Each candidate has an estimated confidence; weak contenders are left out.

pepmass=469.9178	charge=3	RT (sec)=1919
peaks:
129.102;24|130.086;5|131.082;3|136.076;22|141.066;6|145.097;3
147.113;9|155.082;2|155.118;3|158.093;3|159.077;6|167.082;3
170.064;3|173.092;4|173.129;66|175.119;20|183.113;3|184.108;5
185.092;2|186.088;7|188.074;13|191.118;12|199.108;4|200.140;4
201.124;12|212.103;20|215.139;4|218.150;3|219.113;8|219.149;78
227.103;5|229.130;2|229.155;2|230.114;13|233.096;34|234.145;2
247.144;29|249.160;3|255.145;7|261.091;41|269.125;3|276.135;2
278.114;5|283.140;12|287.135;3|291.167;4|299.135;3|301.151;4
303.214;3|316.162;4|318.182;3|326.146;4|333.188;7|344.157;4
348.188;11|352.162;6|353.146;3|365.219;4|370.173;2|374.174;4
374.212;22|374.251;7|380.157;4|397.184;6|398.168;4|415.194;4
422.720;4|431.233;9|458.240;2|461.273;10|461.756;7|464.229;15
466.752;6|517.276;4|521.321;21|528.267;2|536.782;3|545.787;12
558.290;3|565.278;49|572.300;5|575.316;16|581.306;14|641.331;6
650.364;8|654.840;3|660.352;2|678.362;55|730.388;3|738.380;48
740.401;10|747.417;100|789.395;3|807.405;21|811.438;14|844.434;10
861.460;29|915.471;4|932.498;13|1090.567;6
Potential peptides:
#1 VFAGTANPEFAKR	99%
Modified residues: none; Calculated mass: 1406.7306 Da; Share of listed intensity explained: 42%; Backbone bonds with an ion: 12 of 12; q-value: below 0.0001; Protein match: Ribose-phosphate pyrophosphokinase (prs, A0AA86AJZ7); Residues: 6-18; Observed mass: 1406.732 Da; Residues whose order the peaks leave open: none
Fragment matches: 158.093 [y1-NH3], 175.119 [y1], 212.103 [internal AGT-H2O], 219.149 [a2], 230.114 [internal AGT], 247.144 [b2], 269.125 [internal TAN-H2O], 276.135 [internal FAG], 283.140 [internal ANP], 287.135 [internal TAN], 301.151 [internal AGTA], 303.214 [y2], 318.182 [b3], 344.157 [internal GTAN], 374.212 [y6^2], 374.251 [y3], 422.720 [y7-NH3^2], 431.233 [y7^2], 458.240 [b5-H2O], 466.752 [y8^2], 517.276 [y9^2], 521.321 [y4], 536.782 [y10-H2O^2], 545.787 [y10^2], 572.300 [y11-H2O^2], 581.306 [y11^2], 650.364 [y5], 654.840 [y12^2], 730.388 [y6-NH3], 747.417 [y6], 844.434 [y7-NH3], 861.460 [y7], 915.471 [y8-NH3], 932.498 [y8], 1090.567 [y10]
Apparently also in the isolation window: MEITMSAR/2 at m/z 469.73, with 261.091 [b2], 333.188 [y3], 374.174 [b3], 464.229 [y4], 565.278 [y5], 678.362 [y6], 807.405 [y7]

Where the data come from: Organisms in this study: Sulfurospirillum multivorans and Sulfurospirillum cavolei NBRC 109482. Sample details: material: cells; extract: crude extract, short SDS gel cleanup. Proteins were proteolysed with trypsin. Instrument used: Orbitrap Fusion. Fragmentation used: HCD.